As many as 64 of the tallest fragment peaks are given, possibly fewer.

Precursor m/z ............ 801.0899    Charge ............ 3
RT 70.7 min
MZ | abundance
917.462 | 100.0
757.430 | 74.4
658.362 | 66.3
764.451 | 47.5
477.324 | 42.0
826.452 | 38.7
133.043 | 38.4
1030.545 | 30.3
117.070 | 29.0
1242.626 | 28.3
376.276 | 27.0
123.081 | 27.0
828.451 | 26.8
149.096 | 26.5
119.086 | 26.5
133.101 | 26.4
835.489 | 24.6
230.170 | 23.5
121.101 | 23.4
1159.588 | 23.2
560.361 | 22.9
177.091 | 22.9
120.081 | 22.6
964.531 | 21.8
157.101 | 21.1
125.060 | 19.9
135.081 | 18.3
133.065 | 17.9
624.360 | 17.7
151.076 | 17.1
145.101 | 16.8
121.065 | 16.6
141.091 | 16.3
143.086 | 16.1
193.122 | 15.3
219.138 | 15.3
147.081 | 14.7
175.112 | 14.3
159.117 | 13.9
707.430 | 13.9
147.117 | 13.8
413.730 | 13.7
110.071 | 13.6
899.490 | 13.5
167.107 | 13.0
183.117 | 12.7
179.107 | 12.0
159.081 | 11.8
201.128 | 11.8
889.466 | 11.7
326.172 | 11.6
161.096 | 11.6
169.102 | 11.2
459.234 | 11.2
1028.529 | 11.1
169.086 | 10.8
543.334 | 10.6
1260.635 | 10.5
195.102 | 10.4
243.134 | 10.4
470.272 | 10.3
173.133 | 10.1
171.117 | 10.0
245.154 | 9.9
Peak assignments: 376.28 is y1 +K[TMT6plex]; 477.32 is y2 +T; 624.36 is y3 +M[Oxidation]; 828.45 is y5 +GF; 899.49 is y6 +A; 1028.53 is y7 +E; 543.33 is b3 +[TMT6plex]-ALE; 658.36 is b4 +D; 757.43 is b5 +V; 917.46 is b6 +C[Carbamidomethyl]; 1030.55 is b7 +I; 1159.59 is b8 +E; 1260.64 is b9 +T; 560.36 is y3-CH4SO; 707.43 is y4-CH4SO; 764.45 is y5-CH4SO; 835.49 is y6-CH4SO; 964.53 is y7-CH4SO; 1242.63 is b9-H2O; 889.47 is a6; 120.08 is imm F; 133.04 is imm C(cam); 230.17 is intact tag
Proposed sequence: [TMT6plex]-ALEDVC[Carbamidomethyl]IETIEAGFM[Oxidation]TK[TMT6plex] (high, 99%)
Molecular formula: C99[13C]8H175N21[15N]2O34S2
Monoisotopic mass: 2400.2322 Da
Error: +6.5 ppm
Explained intensity: 51%
Protein's organism: Mus musculus
Precursor neutral mass: 2400.248 Da
Stretches of unproven order: A1-E3, G13-F14

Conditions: Organism(s): Mus musculus. This study builds a tissue-resolved N-glycoproteome and proteome atlas of adult male and female C57BL/6N mice across 19 tissues to find sex-linked glycosylation differences. For each tissue, digests from five male and five female mice plus a pooled reference were TMT11plex-labelled, then analysed as HILIC-enriched glycopeptide and unenriched peptide fractions. Experimental condition: strain: C57BL/6N; material: small intestine; extract: glycopeptide enriched (ZIC-HILIC); sex: 5 male and 5 female mice plus pooled reference in one TMT set. Protein cleavage by trypsin. Spectra were acquired by HCD fragmentation; the instrument was Orbitrap Exploris 240.